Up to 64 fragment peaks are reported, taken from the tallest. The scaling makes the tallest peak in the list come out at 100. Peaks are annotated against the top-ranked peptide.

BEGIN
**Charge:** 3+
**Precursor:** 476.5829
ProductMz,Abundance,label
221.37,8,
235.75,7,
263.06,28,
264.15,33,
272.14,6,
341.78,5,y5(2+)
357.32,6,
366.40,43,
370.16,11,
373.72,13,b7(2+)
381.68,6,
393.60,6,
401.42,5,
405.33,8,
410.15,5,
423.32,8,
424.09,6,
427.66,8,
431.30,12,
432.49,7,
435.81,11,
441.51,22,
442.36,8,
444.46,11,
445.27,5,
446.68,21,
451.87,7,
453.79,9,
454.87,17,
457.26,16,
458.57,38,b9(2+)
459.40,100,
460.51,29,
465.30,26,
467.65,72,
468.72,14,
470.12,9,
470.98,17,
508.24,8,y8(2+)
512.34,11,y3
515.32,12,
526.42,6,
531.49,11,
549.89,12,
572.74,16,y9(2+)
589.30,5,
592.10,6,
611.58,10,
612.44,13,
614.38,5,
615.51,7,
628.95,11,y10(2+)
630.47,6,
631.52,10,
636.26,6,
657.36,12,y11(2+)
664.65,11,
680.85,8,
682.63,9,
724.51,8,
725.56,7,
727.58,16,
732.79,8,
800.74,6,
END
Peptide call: NGIKFGEAVW[+31.9898]FK
Reliability: 40%
Neutral mass: 1426.727 Da

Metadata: The sample under study is from Selaginella moellendorffii. The sample: run type: fraction series; material: green tissue; extract: native protein extract, size exclusion chromatography; fraction: SEC fraction 03. Proteins were cut into peptides with trypsin. Instrument for these spectra: Orbitrap Fusion Lumos. Fragments were measured at unit resolution, so match them within 0.5 m/z.